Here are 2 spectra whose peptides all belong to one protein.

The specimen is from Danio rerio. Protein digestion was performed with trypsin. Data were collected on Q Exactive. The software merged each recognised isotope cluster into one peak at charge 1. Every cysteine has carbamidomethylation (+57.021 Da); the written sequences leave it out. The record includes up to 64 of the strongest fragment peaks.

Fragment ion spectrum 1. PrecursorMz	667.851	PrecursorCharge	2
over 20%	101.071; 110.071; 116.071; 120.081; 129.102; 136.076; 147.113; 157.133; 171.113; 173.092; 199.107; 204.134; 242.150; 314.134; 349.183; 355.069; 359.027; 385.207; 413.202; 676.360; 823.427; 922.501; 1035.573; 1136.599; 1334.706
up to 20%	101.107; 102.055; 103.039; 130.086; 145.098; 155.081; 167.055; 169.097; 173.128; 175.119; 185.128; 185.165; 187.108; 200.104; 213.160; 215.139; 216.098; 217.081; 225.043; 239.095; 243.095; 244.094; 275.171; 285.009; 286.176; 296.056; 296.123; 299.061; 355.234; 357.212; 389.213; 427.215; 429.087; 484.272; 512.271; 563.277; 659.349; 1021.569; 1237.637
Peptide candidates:
* PTDVVFIVDSSR, probability 0.99
Assignments: y1 +R = 175.119, y3 +SS = 349.183, y5 +VD = 563.277, y6 +I = 676.360, y7 +F = 823.427, y8 +V = 922.501, y9 +V = 1021.569, y10 +D = 1136.599, y11 +T = 1237.637, b2 +PT = 199.107, b3 +D = 314.134, b4 +V = 413.202, b5 +V = 512.271, b3-H2O = 296.123, a2 = 171.113, a4 = 385.207, a5 = 484.272, imm. F = 120.081

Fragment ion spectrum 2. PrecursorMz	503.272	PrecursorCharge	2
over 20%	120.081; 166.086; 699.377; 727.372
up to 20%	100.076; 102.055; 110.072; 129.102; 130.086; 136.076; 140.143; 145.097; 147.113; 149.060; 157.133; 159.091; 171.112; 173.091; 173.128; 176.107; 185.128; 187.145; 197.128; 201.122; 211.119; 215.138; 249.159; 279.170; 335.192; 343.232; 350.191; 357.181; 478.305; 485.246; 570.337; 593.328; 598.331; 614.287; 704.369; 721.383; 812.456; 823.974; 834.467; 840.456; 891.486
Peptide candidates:
* AREAGIEIF, probability 0.98
Assignments: y1 +F = 166.086, y2 +I = 279.170, b5 = 485.246, b6 +I = 598.331, b7 +E = 727.372, b8 +I = 840.456, b2-NH3 = 211.119, a6 = 570.337, a7 = 699.377, a8 = 812.456, internal GI = 171.112, imm. E = 102.055, imm. F = 120.081

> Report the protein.
Matrilin-1 (matn1, A5WWJ4).

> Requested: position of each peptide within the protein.
PTDVVFIVDSSR (36-47), AREAGIEIF (164-172).

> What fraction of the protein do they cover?
4% (21 of 489 residues).